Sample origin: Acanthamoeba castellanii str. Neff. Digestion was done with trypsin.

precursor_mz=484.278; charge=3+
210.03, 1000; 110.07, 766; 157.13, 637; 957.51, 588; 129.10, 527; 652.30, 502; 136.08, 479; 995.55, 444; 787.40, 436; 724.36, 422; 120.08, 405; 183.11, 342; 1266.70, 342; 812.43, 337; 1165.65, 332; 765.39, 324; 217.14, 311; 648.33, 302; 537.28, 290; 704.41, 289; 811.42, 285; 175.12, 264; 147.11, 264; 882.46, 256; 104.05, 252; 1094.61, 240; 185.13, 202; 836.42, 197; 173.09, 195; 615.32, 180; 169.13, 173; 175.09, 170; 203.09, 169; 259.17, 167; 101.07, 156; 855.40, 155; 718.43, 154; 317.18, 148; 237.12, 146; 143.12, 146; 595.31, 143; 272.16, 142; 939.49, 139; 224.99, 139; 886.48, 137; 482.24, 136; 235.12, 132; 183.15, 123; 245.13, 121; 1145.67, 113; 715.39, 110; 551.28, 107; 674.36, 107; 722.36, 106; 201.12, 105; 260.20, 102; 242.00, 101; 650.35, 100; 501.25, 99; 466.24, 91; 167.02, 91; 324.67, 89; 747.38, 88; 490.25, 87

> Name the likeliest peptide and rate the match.
ALTAVLAHNYHLK [firm, 99%]

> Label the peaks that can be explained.
- 110.07: immonium H
- 157.13: a2+
- 129.10: y1-H2O+
- 136.08: immonium Y
- 995.55: y8+
- 1266.70: y11+
- 1165.65: y10+
- 811.42: y6+
- 147.11: y1+
- 882.46: y7+
- 1094.61: y9+
- 185.13: b2+
- 272.16: int(TAV)
- 674.36: y5+
- 260.20: y2+

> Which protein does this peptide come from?
Calponin domain containing protein (ACA1_325100, L8GPG8), residues 540 to 552.

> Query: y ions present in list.
y1, y2, y5, y6, y7, y8, y9, y10 and y11.

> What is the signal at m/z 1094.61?
For m/z 1094.61, the assignment is y9+: the last 9 residues (VLAHNYHLK), charge 1+.